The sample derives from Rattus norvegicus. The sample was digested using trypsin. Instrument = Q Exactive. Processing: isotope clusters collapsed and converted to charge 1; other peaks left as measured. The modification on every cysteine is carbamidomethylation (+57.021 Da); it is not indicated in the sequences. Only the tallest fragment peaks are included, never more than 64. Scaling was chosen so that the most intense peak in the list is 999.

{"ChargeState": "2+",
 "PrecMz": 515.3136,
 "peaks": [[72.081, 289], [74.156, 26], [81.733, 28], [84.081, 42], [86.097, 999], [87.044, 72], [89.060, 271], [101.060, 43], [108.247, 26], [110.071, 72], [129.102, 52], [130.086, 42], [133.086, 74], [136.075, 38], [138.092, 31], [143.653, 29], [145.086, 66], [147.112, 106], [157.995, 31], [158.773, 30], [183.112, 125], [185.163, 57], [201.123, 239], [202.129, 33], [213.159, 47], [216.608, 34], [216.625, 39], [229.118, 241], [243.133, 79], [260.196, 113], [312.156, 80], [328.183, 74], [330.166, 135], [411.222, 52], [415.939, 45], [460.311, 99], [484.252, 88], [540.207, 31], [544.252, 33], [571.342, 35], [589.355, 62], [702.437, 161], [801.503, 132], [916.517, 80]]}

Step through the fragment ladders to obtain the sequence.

The precursor at m/z 515.3136 with charge 2+ has a neutral mass of 1028.613 Da.

y series, C-terminal end first, starting from the mass of water plus a proton (19.018):
y1 147.112: +128.094 = K
y2 260.196: +113.084 = L/I
y4 460.311: +200.115 = tentatively L/I + S, or T + V, order unknown
y5 589.355: +129.044 = E
y6 702.437: +113.082 = L/I
y7 801.503: +99.066 = V
y8 916.517: +115.014 = D
Gap from the last y ion to MH+: 113.10 = L/I

Series: b; read from: N-terminus; start: a proton (1.007):
b2 229.118: +228.111 = tentatively D + L/I, or E + V, or M + P, order unknown
b3 328.183: +99.065 = V

Combined: LDVLE[gap 200.115]LK. These steps give only the mass of each gap. Mass does not tell L from I, so L stands for either.

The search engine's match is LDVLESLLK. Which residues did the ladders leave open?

200.115: SL, 200.116 by calculation
Calculated mass 1028.612 Da; observed 1028.613 Da.

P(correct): 0.99
Peak assignments: 72.08 -> imm V, 84.08 -> imm K-NH3, 86.10 -> imm L/I, 129.10 -> y1-H2O, 130.09 -> y1-NH3, 147.11 -> y1, 185.16 -> VL-CO internal, 201.12 -> a2, 202.13 -> a2 isotope, 213.16 -> VL internal, 229.12 -> b2, 243.13 -> LE internal, 260.20 -> y2, 312.16 -> LES-H2O internal, 328.18 -> b3, 330.17 -> LES internal, 460.31 -> y4, 571.34 -> y5-H2O, 589.36 -> y5, 702.44 -> y6, 801.50 -> y7, 916.52 -> y8